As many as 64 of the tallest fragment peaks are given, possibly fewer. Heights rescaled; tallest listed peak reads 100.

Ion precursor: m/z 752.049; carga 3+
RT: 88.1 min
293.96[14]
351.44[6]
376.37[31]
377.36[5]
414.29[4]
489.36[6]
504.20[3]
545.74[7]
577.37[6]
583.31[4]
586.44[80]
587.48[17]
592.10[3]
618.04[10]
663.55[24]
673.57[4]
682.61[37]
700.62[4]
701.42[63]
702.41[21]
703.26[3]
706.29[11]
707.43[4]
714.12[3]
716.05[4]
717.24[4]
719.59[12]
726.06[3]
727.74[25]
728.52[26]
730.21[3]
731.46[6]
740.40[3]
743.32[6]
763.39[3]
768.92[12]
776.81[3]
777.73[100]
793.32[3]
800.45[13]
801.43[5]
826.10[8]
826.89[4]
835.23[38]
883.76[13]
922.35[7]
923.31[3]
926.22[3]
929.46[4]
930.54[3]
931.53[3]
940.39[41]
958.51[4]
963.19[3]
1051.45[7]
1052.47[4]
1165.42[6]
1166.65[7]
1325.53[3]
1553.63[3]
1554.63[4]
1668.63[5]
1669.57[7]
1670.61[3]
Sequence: (tmt)-ALYESEENC(cam)EVDPIK(tmt), probability 99%
PTMs: a TMT 6/10/11-plex tag on the N-terminus, carbamidomethylation on C9 and a TMT 6/10/11-plex tag on K15
Formula: C92[13C]8H158N20[15N]2O34S
Intensity explained: 74%
Cleavages seen: 13 of 14
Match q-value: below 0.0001
Source protein: Ras/Rap GTPase-activating protein SynGAP (Syngap1, F6SEU4)
Location: 516-530
Order not shown by the fragments: A1-L2
Peak labels:
ion	m/z
y3 2+	293.96
y1	376.37
y1 M+1	377.36
b2	414.29
y2	489.36
b3	577.37
b8 2+	583.31
y3	586.44
y3 M+1	587.48
b9 2+	663.55
y4	701.42
y4 M+1	702.41
b4	706.29
b4 M+1	707.43
b10 2+	727.74
y10 2+	731.46
b11 2+	777.73
b5	793.32
y5	800.45
y5 M+1	801.43
b12 2+	835.23
b13 2+	883.76
b6	922.35
b6 M+1	923.31
y6	929.46
y6 M+1	930.54
b14 2+	940.39
b7	1051.45
b7 M+1	1052.47
b8	1165.42
b9	1325.53
b11	1553.63
b12	1668.63

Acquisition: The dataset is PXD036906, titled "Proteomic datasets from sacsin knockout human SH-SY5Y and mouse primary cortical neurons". Species: Mus musculus. Protein cleavage by trypsin. Fragmentation used: CID. The fragment scans are low resolution (about ±0.5 m/z).